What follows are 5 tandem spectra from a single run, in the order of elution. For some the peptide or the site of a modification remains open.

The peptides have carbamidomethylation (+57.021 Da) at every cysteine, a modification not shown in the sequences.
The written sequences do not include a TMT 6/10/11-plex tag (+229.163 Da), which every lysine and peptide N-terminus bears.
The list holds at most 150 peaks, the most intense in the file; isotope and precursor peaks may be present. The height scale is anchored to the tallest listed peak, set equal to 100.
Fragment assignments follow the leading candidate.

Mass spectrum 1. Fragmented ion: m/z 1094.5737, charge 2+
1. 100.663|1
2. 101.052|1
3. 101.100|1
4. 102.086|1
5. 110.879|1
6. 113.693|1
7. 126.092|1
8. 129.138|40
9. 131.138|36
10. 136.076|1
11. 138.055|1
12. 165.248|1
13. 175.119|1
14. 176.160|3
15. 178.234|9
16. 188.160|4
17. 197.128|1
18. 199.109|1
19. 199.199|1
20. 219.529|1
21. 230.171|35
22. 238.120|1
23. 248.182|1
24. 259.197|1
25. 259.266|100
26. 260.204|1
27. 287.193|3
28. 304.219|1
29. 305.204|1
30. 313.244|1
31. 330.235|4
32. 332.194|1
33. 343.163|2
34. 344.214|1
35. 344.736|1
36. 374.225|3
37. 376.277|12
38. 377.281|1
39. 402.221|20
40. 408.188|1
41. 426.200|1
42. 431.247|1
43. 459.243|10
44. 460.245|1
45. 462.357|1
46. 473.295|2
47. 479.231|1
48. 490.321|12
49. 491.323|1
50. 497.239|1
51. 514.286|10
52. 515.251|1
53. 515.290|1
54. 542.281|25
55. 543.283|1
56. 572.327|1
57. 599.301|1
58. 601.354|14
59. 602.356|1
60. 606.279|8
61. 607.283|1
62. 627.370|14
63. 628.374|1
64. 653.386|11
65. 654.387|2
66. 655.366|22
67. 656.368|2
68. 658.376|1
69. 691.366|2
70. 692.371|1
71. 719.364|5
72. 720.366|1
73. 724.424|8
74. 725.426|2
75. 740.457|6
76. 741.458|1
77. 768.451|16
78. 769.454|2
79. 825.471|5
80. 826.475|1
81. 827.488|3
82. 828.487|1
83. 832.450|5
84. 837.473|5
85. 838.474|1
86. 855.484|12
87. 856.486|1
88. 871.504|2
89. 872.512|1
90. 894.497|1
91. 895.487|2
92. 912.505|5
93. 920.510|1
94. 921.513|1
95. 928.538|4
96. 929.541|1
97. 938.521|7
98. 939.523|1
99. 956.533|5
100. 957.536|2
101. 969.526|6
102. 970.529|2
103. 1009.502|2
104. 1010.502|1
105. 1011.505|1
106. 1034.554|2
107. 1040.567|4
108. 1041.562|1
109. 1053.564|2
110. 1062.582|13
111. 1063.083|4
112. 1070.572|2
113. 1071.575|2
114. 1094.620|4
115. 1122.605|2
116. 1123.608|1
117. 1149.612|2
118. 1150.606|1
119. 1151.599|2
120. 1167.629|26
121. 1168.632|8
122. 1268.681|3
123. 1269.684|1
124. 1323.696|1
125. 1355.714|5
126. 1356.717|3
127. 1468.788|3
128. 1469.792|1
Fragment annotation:
* 376.28 = y1+
* 490.32 = y2+
* 653.39 = y3+
* 724.42 = y4+
* 825.47 = y5+
* 912.51 = y6+
* 969.53 = y7+
* 1070.57 = y8+
* 1167.63 = y9+
* 1268.68 = y10+
* 1355.71 = y11+
* 1468.79 = y12+
* 287.19 = b1+
* 402.22 = b2+
* 459.24 = b3+
* 606.28 = b4+
* 719.36 = b5+
* 832.45 = b6+
* 473.30 = y2-NH3+
* 894.50 = y6-H2O+
* 1149.61 = y9-H2O+
* 542.28 = b4-CH4SO+
* 655.37 = b5-CH4SO+
* 768.45 = b6-CH4SO+
* 855.48 = b7-CH4SO+
* 956.53 = b8-CH4SO+
* 259.20 = a1+
* 374.23 = a2+
* 431.25 = a3+
* 691.37 = a5+
* 343.16 = internal-PTGS
* 515.25 = internal-PTGSTA
* 136.08 = imm Y
* 230.17 = tag ion
* 129.14 = reporter
* 131.14 = reporter
* 377.28 = y1+ M+1
* 460.25 = b3+ M+1
* 491.32 = y2+ M+1
* 543.28 = b4-CH4SO+ M+1
* 607.28 = b4+ M+1
* 654.39 = y3+ M+1
* 656.37 = b5-CH4SO+ M+1
* 692.37 = a5+ M+1
* 720.37 = b5+ M+1
* 725.43 = y4+ M+1
* 769.45 = b6-CH4SO+ M+1
* 826.48 = y5+ M+1
* 856.49 = b7-CH4SO+ M+1
* 957.54 = b8-CH4SO+ M+1
* 970.53 = y7+ M+1
* 1071.58 = y8+ M+1
* 1150.61 = y9-H2O+ M+1
* 1168.63 = y9+ M+1
* 1269.68 = y10+ M+1
* 1356.72 = y11+ M+1
* 1469.79 = y12+ M+1
Best match: GDGM[Oxidation]IISTPTGSTAYNK isolated at M+1 (firm)
Calculated monoisotopic mass: 2186.1295 Da; Source protein: NAD kinase 2 (nadK2, O34934); Residues: 152-168; Organism: Bacillus subtilis

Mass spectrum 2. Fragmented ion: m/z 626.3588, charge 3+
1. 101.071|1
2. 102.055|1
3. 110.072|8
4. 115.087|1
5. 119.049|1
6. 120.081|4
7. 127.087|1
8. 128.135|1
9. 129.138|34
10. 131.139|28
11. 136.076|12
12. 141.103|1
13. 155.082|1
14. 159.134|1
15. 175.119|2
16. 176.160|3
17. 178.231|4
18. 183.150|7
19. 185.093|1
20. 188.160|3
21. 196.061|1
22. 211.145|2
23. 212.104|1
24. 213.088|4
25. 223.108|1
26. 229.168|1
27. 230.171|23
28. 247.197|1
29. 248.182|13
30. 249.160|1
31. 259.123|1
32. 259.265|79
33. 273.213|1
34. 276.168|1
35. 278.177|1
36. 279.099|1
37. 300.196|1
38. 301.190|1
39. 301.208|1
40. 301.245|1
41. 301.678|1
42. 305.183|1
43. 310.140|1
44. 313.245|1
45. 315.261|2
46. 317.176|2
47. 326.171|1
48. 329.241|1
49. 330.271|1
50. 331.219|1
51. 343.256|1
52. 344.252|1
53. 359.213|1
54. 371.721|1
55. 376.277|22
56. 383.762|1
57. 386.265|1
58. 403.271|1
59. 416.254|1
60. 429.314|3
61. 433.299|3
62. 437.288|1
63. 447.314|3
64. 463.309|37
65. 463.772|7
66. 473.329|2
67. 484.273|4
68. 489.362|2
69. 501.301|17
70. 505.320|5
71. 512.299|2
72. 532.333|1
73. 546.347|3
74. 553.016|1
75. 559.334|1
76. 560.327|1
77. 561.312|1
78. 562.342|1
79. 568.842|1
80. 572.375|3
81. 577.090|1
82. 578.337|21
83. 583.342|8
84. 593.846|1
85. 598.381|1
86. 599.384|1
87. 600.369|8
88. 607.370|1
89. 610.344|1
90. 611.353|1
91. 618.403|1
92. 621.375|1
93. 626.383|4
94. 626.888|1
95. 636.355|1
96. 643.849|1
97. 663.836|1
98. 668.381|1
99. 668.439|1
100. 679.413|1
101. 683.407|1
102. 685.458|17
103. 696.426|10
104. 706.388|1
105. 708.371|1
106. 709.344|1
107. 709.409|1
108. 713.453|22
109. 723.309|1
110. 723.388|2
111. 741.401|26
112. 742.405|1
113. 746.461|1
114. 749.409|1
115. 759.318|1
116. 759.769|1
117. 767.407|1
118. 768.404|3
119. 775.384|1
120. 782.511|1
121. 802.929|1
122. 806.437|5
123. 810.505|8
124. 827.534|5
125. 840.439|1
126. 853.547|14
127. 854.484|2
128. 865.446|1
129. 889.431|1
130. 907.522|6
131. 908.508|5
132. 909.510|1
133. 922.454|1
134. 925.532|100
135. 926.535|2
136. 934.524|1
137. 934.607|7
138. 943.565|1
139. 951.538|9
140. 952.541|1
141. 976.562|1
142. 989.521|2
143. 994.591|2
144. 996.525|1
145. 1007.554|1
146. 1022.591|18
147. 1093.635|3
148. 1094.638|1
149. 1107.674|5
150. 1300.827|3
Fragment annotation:
* 376.28 = y1+
* 463.31 = y2+
* 578.34 = y3+
* 741.40 = y4+
* 854.48 = y5+
* 951.54 = y6+
* 501.30 = b2+
* 600.37 = b3+
* 713.45 = b4+
* 810.51 = b5+
* 925.53 = b6+
* 1022.59 = b7+
* 560.33 = y3-H2O+
* 561.31 = y3-NH3+
* 723.39 = y4-H2O+
* 484.27 = b2-NH3+
* 583.34 = b3-NH3+
* 696.43 = b4-NH3+
* 907.52 = b6-H2O+
* 908.51 = b6-NH3+
* 559.33 = b8-H2O++
* 572.38 = a3+
* 685.46 = a4+
* 782.51 = a5+
* 994.59 = a7+
* 183.15 = internal-LP-CO
* 185.09 = internal-PD-CO
* 211.15 = internal-LP
* 213.09 = internal-PD
* 279.10 = internal-YN[Deamidated]
* 310.14 = internal-PDP
* 326.17 = internal-LPD
* 136.08 = imm Y
* 230.17 = tag ion
* 128.14 = reporter
* 129.14 = reporter
* 131.14 = reporter
* 742.41 = y4+ M+1
* 909.51 = b6-NH3+ M+1
* 926.54 = b6+ M+1
* 952.54 = y6+ M+1
Best match: RDVLPDPIYN[Deamidated]SK isolated at M+1 (good)
Calculated monoisotopic mass: 1875.0508 Da; Source protein: Small ribosomal subunit protein uS7 (rpsG, P21469); Residues: 10-21; Organism: Bacillus subtilis

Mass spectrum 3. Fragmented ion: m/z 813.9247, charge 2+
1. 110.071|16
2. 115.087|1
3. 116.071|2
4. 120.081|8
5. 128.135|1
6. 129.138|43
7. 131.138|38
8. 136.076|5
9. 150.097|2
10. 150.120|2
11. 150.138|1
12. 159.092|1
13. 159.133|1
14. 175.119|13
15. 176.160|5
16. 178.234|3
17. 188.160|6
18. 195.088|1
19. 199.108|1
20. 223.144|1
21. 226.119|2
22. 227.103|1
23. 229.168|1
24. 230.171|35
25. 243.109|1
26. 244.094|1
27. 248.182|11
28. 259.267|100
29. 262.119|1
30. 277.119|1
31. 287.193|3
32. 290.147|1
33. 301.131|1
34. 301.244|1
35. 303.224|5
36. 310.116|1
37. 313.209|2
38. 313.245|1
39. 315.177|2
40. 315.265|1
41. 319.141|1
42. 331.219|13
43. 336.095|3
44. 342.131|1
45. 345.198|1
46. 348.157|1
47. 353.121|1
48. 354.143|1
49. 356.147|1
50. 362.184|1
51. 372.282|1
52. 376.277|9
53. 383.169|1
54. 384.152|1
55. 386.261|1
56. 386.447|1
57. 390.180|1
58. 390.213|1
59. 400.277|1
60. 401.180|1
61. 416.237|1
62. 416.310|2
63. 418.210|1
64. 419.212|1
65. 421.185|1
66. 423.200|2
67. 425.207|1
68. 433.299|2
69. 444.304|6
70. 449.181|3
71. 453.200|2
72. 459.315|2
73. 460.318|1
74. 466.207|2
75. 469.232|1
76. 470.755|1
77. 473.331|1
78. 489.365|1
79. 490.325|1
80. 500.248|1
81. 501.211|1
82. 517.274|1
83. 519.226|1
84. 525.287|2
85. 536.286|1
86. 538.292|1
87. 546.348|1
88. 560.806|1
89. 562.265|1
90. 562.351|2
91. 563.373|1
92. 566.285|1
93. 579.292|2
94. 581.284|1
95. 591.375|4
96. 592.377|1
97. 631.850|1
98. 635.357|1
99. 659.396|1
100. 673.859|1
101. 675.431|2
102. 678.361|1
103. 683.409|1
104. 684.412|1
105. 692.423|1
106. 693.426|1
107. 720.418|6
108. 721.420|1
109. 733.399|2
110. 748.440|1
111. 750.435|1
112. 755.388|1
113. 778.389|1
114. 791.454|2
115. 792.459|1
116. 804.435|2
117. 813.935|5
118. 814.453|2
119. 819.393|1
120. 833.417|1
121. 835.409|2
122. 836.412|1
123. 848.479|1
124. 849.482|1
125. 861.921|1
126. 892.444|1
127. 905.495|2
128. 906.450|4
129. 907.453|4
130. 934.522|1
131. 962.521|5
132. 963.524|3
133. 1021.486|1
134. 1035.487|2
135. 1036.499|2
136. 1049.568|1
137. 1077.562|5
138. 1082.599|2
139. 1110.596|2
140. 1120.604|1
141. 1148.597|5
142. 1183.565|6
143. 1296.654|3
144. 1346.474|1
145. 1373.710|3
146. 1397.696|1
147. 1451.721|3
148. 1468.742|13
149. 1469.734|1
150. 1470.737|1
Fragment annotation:
* 175.12 = y1+
* 290.15 = y2+
* 418.21 = y3+
* 517.27 = y4+
* 778.39 = y7+
* 835.41 = y8+
* 906.45 = y9+
* 1035.49 = y10+
* 331.22 = b1+
* 444.30 = b2+
* 591.38 = b3+
* 720.42 = b4+
* 791.45 = b5+
* 848.48 = b6+
* 905.50 = b7+
* 962.52 = b8+
* 1451.72 = b12+
* 401.18 = y3-NH3+
* 500.25 = y4-NH3+
* 303.22 = a1+
* 416.31 = a2+
* 563.37 = a3+
* 692.42 = a4+
* 934.52 = a8+
* 804.44 = p-H2O++
* 243.11 = internal-AGGG
* 262.12 = internal-GGF
* 319.14 = internal-GGGF
* 348.16 = internal-FEA
* 120.08 = imm F
* 230.17 = tag ion
* 128.14 = reporter
* 129.14 = reporter
* 131.14 = reporter
* 419.21 = y3+ M+1
* 592.38 = b3+ M+1
* 693.43 = a4+ M+1
* 721.42 = b4+ M+1
* 792.46 = b5+ M+1
* 836.41 = y8+ M+1
* 849.48 = b6+ M+1
* 907.45 = y9+ M+1
* 963.52 = b8+ M+1
* 1036.50 = y10+ M+1
Best match: TIFEAGGGFVQDR isolated at M+1 (firm)
Calculated monoisotopic mass: 1624.8412 Da; Source protein: Deoxyadenosine/deoxycytidine kinase (dck, P37529); Residues: 76-88; Organism: Bacillus subtilis

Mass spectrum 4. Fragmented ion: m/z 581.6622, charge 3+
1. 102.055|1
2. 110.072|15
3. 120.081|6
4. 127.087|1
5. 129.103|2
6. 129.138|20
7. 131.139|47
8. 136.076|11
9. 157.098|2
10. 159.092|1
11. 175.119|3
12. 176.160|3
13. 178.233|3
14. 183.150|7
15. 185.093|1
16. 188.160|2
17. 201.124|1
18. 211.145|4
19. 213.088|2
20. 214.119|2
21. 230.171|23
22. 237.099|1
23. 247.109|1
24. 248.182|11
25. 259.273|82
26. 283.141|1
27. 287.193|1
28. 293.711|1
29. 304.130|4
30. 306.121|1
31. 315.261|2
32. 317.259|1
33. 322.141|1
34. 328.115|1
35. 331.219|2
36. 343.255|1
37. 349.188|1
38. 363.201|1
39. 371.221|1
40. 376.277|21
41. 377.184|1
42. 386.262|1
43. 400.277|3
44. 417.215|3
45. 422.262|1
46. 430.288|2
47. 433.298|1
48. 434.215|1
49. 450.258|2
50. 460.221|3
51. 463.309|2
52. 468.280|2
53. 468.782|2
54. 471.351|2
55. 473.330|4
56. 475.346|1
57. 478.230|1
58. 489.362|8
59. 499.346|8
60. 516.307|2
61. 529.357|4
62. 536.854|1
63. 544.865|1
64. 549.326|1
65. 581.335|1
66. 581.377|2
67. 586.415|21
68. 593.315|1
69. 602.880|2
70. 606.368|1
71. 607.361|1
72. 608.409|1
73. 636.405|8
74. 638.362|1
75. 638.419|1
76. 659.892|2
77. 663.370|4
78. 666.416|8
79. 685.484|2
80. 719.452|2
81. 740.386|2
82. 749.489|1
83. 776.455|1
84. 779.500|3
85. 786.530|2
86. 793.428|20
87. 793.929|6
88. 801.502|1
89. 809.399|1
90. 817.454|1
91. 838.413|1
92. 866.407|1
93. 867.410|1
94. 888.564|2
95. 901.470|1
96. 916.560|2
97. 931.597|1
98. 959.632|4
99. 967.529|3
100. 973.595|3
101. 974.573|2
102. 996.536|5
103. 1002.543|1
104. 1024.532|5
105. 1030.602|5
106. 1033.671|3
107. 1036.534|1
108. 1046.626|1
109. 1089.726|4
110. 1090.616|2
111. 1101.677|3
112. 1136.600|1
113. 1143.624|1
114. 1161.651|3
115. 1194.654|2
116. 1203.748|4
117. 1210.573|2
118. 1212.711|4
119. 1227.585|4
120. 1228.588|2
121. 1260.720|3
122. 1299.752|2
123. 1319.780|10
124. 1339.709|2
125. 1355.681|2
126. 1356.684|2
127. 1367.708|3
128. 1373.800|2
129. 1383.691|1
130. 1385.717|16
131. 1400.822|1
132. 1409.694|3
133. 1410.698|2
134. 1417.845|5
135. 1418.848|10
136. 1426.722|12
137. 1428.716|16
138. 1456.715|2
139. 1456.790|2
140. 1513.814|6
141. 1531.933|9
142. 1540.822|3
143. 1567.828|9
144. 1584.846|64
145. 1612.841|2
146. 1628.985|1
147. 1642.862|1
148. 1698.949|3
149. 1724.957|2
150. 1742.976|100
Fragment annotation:
* 376.28 = y1+
* 606.37 = y3+
* 719.45 = y4+
* 967.53 = y6+
* 1194.65 = y8+
* 1456.79 = y10+
* 287.19 = b1+
* 450.26 = b2+
* 549.33 = b3+
* 663.37 = b4+
* 776.46 = b5+
* 1024.53 = b7+
* 1367.71 = b10+
* 638.36 = y9-H2O++
* 422.26 = a2+
* 996.54 = a7+
* 1339.71 = a10+
* 1742.98 = p+
* 102.06 = imm E
* 136.08 = imm Y
* 230.17 = tag ion
* 129.14 = reporter
* 131.14 = reporter
Best match: GYVNLPELTEK with a sodium ion in place of a proton (+21.982 Da); the site is not settled (tentative)

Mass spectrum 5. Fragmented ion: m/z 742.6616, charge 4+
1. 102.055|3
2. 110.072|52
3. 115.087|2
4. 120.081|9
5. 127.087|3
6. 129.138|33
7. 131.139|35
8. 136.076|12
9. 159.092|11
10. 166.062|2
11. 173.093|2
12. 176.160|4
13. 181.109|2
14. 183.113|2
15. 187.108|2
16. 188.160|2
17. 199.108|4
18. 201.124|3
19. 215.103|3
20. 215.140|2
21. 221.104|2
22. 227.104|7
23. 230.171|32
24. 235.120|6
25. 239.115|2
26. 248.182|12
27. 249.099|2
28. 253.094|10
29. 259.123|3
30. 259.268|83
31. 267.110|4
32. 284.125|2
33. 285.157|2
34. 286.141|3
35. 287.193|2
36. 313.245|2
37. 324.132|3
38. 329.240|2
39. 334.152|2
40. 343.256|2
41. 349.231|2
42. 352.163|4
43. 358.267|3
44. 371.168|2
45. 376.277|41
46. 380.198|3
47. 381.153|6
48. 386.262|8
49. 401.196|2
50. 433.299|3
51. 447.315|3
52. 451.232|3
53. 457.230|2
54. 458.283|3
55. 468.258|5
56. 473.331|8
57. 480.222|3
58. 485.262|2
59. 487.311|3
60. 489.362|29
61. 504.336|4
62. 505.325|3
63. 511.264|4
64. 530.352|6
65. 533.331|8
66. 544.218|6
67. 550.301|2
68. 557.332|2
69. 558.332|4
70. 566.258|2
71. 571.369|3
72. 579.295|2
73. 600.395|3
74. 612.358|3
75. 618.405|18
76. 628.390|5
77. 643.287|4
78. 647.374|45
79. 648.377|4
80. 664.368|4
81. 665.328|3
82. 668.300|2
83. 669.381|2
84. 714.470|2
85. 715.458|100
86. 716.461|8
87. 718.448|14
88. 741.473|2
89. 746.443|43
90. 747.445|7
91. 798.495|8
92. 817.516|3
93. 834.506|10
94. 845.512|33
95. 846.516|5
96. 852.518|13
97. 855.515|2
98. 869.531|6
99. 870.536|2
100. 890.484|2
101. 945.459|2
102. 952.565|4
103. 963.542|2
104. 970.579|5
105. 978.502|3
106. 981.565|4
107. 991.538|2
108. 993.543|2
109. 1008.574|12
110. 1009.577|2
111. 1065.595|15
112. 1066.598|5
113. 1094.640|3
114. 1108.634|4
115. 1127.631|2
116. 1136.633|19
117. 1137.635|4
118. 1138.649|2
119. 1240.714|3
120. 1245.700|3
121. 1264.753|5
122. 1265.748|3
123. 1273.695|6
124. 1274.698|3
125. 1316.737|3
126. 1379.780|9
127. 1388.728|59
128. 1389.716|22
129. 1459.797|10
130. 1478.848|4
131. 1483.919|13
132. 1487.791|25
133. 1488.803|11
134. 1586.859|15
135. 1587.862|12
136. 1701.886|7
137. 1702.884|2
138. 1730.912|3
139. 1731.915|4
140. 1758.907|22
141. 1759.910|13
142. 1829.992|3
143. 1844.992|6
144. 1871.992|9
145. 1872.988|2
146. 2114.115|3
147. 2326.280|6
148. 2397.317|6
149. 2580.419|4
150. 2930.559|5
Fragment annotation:
* 376.28 = y1+
* 489.36 = y2+
* 618.41 = y3+
* 715.46 = y4+
* 852.52 = y5+
* 981.57 = y6+
* 1094.64 = y7+
* 1264.75 = y9+
* 1379.78 = y10+
* 1478.85 = y11+
* 1829.99 = y14+
* 287.19 = b1+
* 386.26 = b2+
* 533.33 = b3+
* 647.37 = b4+
* 746.44 = b5+
* 845.51 = b6+
* 1008.57 = b7+
* 1065.60 = b8+
* 1136.63 = b9+
* 1273.70 = b10+
* 1388.73 = b11+
* 1487.79 = b12+
* 1586.86 = b13+
* 1701.89 = b14+
* 1758.91 = b15+
* 1871.99 = b16+
* 2114.12 = b18+
* 600.40 = y3-H2O+
* 349.23 = y4-H2O++
* 834.51 = y5-H2O+
* 963.54 = y6-H2O+
* 358.27 = a2+
* 718.45 = a5+
* 817.52 = a6+
* 1108.63 = a9+
* 1245.70 = a10+
* 1459.80 = a12+
* 1730.91 = a15+
* 187.11 = internal-DV-CO
* 199.11 = internal-PE-CO
* 215.10 = internal-DV
* 227.10 = internal-PE
* 235.12 = internal-HP
* 239.12 = internal-EH-CO
* 249.10 = internal-EH-H2O
* 253.09 = internal-HD
* 267.11 = internal-EH
* 286.14 = internal-N[Deamidated]GI
* 324.13 = internal-AHD
* 352.16 = internal-HDV
* 381.15 = internal-GAHD
* 451.23 = internal-HDVV
* 102.06 = imm E
* 110.07 = imm H
* 120.08 = imm F
* 136.08 = imm Y
* 230.17 = tag ion
* 129.14 = reporter
* 131.14 = reporter
* 648.38 = b4+ M+1
* 716.46 = y4+ M+1
* 747.45 = b5+ M+1
* 846.52 = b6+ M+1
* 1009.58 = b7+ M+1
* 1066.60 = b8+ M+1
* 1137.64 = b9+ M+1
* 1138.65 = b9+ M+2
* 1265.75 = y9+ M+1
* 1274.70 = b10+ M+1
* 1488.80 = b12+ M+1
* 1587.86 = b13+ M+1
* 1702.88 = b14+ M+1
* 1731.92 = a15+ M+1
* 1759.91 = b15+ M+1
* 1872.99 = b16+ M+1
Best match: GVFNVVYGAHDVVN[Deamidated]GILEHPEIK isolated at M+2 (good)
Calculated monoisotopic mass: 2964.6115 Da; Source protein: Malonate-semialdehyde dehydrogenase (iolA, P42412); Residues: 200-222; Organism: Bacillus subtilis

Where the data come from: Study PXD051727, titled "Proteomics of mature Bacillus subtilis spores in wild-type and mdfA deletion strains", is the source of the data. This sample is of Bacillus subtilis PY79 origin. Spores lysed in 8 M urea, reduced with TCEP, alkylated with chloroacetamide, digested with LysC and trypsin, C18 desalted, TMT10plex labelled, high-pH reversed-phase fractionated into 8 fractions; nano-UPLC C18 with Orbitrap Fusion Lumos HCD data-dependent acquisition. Recorded for this sample: strain: PY79; material: mature spores; extract: high pH reversed-phase peptide fraction; fraction: 4. The digestion used trypsin.